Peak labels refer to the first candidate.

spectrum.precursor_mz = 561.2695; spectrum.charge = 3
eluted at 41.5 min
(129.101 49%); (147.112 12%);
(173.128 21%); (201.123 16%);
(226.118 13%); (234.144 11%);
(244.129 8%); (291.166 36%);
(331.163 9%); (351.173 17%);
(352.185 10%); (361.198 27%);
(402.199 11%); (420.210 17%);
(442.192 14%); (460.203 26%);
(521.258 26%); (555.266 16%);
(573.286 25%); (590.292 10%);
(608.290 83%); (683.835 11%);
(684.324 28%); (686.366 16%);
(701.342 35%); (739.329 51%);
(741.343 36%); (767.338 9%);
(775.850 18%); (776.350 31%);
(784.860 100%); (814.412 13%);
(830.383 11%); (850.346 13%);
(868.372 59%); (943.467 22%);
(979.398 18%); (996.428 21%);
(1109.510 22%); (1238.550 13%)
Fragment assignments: none made
Best hit: no confident match

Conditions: Organism of origin: Homo sapiens. Proteolysis was carried out with trypsin. How were the spectra acquired? On Orbitrap Eclipse, using HCD.